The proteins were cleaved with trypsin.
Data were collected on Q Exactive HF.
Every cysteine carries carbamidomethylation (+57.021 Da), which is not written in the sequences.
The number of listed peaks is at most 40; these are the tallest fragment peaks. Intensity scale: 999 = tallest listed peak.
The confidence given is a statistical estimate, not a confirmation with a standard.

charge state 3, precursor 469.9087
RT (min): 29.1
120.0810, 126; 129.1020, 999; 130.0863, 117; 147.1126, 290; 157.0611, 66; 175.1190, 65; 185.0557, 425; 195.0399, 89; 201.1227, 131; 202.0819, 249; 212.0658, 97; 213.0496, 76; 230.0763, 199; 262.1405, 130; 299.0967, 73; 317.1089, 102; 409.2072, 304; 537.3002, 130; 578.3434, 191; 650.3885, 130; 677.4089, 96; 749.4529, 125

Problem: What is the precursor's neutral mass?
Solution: 1406.704 Da, which is the difference m/z − 1.00728 multiplied by 3.

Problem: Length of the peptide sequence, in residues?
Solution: Its length is 12 residues.

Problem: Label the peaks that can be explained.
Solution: y1 +K = 147.1126; y2 +D = 262.1405; y3 +F = 409.2072; y4 +K = 537.3002; y5 +L = 650.3885; y6 +V = 749.4529; b2 +DN = 230.0763; b3 +S = 317.1089; y1-H2O = 129.1020; y1-NH3 = 130.0863; b2-H2O = 212.0658; b2-NH3 = 213.0496; b3-H2O = 299.0967; a2 = 202.0819; F immonium = 120.0810

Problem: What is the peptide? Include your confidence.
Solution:
1. DNSNDIVLKFDK: 99%

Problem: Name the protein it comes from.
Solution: Venom protein (A0A646QGT0, Hemiscolopendra marginata), residues 152 to 163.

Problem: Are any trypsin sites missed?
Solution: 1; cleavage was missed after K9.